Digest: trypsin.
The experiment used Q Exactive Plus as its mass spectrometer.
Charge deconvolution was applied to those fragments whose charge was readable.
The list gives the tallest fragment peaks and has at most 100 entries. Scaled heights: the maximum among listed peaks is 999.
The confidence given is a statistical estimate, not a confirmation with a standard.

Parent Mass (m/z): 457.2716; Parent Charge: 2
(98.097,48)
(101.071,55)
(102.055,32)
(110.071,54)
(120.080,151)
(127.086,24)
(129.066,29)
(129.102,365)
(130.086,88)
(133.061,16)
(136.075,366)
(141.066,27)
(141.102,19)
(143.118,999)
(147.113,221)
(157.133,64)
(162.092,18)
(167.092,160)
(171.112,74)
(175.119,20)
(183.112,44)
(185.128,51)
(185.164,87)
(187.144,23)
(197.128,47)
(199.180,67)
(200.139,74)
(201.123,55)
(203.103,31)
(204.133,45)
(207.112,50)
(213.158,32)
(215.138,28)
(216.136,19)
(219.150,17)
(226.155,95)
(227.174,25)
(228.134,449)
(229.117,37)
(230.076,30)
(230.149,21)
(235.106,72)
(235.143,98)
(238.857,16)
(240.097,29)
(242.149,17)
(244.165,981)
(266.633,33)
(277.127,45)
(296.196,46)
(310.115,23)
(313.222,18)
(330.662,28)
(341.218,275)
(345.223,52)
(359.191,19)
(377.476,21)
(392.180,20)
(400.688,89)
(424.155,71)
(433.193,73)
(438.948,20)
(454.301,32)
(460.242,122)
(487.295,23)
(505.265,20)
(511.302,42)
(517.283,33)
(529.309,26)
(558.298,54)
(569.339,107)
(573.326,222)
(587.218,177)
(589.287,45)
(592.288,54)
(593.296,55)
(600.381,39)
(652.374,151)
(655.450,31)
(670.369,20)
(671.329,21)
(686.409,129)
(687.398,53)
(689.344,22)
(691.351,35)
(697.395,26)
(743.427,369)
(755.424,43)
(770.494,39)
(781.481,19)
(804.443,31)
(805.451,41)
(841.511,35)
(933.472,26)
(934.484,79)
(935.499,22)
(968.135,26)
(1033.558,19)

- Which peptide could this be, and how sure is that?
    [+57.0215]-LGIITDPK (probable)

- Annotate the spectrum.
  147.11 y1 +K
244.17 y2 +P
359.19 y3 +D
460.24 y4 +T
573.33 y5 +I
686.41 y6 +I
743.43 y7 +G
171.11 b1 +[+57.0215]-L
228.13 b2 +G
341.22 b3 +I
454.30 b4 +I
670.37 b6 +TD
129.10 y1-H2O
130.09 y1-NH3
226.16 y2-H2O
652.37 b6-H2O
143.12 a1
200.14 a2
313.22 a3
187.14 internal-IT-CO
197.13 internal-IT-H2O
199.18 internal-II-CO
215.14 internal-IT
227.17 internal-II